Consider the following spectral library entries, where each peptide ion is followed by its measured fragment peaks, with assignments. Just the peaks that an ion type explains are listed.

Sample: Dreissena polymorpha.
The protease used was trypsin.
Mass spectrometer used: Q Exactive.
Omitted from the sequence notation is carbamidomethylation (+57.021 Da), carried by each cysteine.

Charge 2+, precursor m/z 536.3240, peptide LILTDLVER
84.0449 3 E-H2O immonium
86.0969 100 L/I immonium
102.0547 2 E immonium
175.1191 11 y(1)
199.1806 34 a(2)
227.1758 12 b(2)
403.2299 2 y(3)
516.3128 9 y(4)
631.3425 4 y(5)
732.3872 15 y(6)
845.4738 34 y(7)
Conf.: 0.99

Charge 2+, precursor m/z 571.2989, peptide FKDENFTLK
84.0452 4 E-H2O immonium
84.0814 31 K-NH3 immonium
86.0970 20 L/I immonium
101.1078 1 K immonium
120.0810 29 F immonium
129.1024 100 y(1)-H2O
130.0865 12 y(1)-NH3
147.1129 20 y(1)
242.1874 2 y(2)-H2O
260.1963 6 y(2)
276.1701 4 b(2)
359.1210 3 int(DEN)
361.2442 6 y(3)
489.2518 4 y(8)-NH3²⁺
497.7624 10 y(8)²⁺
506.1893 2 int(DENF)
508.3150 1 y(4)
622.3633 3 y(5)
751.3973 4 y(6)
866.4261 28 y(7)
Conf.: 0.99

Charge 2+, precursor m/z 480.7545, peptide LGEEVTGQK
72.0814 46 V immonium
74.0605 4 T immonium
84.0450 17 E-H2O immonium
84.0813 43 K-NH3 immonium
86.0969 100 L/I immonium
101.0713 8 Q immonium
102.0554 11 E immonium
129.1024 59 y(1)-H2O
130.0867 12 y(1)-NH3
143.1180 4 a(2)
147.1128 22 y(1)
171.1128 10 b(2)
316.1125 3 int(GEE)
332.1929 3 y(3)
433.2379 10 y(4)
471.7518 4 p-H2O²⁺
532.3109 4 y(5)
661.3558 8 y(6)
847.4149 12 y(8)
Conf.: 0.99

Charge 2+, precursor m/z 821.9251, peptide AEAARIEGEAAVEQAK
129.1021 100 y(1)-H2O
130.0861 21 y(1)-NH3
147.1123 62 y(1)
329.1806 20 y(3)-NH3
346.2105 23 y(3)
741.3850 16 b(7)
927.4512 18 b(9)
998.4971 17 b(10)
1069.5254 61 b(11)
1168.6002 50 b(12)
1297.6434 68 b(13)
1425.6743 19 b(14)
Conf.: 0.99

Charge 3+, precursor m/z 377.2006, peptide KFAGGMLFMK
84.0812 91 K-NH3 immonium
86.0968 100 L/I immonium
101.1075 3 a(1)
104.0531 73 M immonium
120.0807 54 F immonium
129.1022 49 y(1)-H2O
130.0862 30 y(1)-NH3
147.1126 65 y(1)
186.0880 2 int(AGG)
213.1140 3 y(3)²⁺
233.1644 21 int(LF-CO)
248.1753 3 a(2)
251.1210 22 int(FM-CO)
260.1426 9 y(2)-H2O
261.1584 17 int(LF)
269.6569 2 y(4)²⁺
278.1529 47 y(2)
279.1161 2 int(FM)
288.1350 2 b(6)-NH3²⁺
317.1259 6 int(AGGM)
329.1953 3 b(3)-H2O
333.1548 8 int(FAGG)
347.2070 2 b(3)
392.1974 2 y(7)²⁺
404.2267 5 b(4)
425.2213 46 y(3)
433.2548 8 a(5)
443.2374 3 b(5)-H2O
461.2495 36 b(5)
538.3053 26 y(4)
564.2953 3 a(6)
592.2876 21 b(6)
Conf.: 0.99

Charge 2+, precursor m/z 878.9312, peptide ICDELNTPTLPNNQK
129.1023 29 y(1)-H2O
133.0427 3 C(cam) immonium
147.1131 3 y(1)
216.0976 3 int(NT)
217.0812 4 int(DE-CO)
243.1338 5 int(EL)
245.0769 4 int(DE)
274.1213 19 b(2)
276.0653 18 int(CD)
389.1483 11 b(3)
405.1063 27 int(CDE)
454.2035 13 int(PNNQ)
518.1914 24 b(4)
583.2854 23 y(5)-NH3
600.3107 100 y(5)
713.3945 6 y(6)
894.4587 13 y(8)-NH3
911.4941 62 y(8)
1012.5411 18 y(9)
1108.5785 4 y(10)-H2O
1126.5808 16 y(10)
Conf.: 0.99